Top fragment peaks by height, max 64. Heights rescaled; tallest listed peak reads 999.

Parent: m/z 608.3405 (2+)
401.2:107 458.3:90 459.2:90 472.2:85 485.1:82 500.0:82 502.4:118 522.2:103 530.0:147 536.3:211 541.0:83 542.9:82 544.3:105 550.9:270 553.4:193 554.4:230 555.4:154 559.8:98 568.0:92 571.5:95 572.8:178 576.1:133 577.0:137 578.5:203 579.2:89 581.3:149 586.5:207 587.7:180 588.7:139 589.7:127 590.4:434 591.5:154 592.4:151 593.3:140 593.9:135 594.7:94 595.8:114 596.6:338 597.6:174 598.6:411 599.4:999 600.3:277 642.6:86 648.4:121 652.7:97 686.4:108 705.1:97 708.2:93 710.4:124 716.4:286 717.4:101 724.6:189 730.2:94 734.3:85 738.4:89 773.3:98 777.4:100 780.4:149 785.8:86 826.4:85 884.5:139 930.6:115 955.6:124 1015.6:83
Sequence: DGLDVWAAIKK
Assignment confidence: firm
Modified residues: none | Precursor mass error: +0.4 ppm | Intensity explained: 17% | Bond coverage: 4 of 10 | Residues whose order the peaks leave open: D1-L3, A7-K11
Assigned peaks: 401.2 = b4, 599.4 = parent-H2O(2+), 686.4 = b6, 716.4 = y6, 717.4 = y6 isotope, 930.6 = y8

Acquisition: Sampled organism(s): Ceratopteris richardii. Recorded for this sample: run type: fraction series; material: frond extract; extract: native extract, size exclusion chromatography. The protease here was trypsin. Tandem mass spectra were obtained on Orbitrap Fusion. Fragment m/z values are accurate only to about 0.5.